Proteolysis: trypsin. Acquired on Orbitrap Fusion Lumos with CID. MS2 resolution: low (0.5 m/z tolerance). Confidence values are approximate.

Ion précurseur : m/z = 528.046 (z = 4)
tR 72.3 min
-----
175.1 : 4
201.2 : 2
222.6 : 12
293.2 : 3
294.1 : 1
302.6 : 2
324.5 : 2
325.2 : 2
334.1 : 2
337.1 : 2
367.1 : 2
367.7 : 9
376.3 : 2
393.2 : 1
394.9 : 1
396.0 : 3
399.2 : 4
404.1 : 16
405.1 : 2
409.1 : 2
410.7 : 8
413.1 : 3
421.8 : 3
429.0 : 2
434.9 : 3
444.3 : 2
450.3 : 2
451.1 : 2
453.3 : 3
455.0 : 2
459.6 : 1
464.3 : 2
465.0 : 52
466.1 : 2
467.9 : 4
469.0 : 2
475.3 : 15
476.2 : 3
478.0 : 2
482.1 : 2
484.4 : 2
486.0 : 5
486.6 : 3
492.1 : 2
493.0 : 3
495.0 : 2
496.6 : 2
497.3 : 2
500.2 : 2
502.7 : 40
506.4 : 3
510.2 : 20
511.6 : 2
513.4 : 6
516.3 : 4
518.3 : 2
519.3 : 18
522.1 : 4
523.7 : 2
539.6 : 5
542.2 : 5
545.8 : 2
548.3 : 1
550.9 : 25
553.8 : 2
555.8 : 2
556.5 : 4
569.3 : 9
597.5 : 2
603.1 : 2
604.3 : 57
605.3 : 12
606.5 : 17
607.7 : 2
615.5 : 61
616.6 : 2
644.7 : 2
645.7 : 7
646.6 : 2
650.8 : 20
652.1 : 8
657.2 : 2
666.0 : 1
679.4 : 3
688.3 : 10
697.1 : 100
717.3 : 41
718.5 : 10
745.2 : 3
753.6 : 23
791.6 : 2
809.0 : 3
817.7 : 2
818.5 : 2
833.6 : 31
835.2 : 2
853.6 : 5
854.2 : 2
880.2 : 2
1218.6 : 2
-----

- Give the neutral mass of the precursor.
  Neutral mass = 4 × (m/z − 1.00728) = 2108.155 Da.

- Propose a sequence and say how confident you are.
  [TMTpro]-VAELYEEELRELRR
Conf.: almost certain

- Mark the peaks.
  175.1 [y1] | 222.6 [y3++] | 367.7 [y8+++] | 404.1 [b1] | 405.1 [b1 M+1] | 410.7 [y9+++] | 465.0 [y10+++] | 475.3 [b2] | 476.2 [b2 M+1] | 502.7 [y11+++] | 550.9 [y8++] | 569.3 [y13+++] | 604.3 [b3] | 605.3 [b3 M+1] | 606.5 [y9-H2O++ or y9-NH3++] | 615.5 [y9++] | 688.3 [y10-NH3++ or y10-H2O++] | 697.1 [y10++] | 717.3 [b4] | 718.5 [b4 M+1] | 753.6 [y11++] | 833.6 [b11++] | 853.6 [y13++]

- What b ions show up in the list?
  b1, b2, b3, b4 and b11.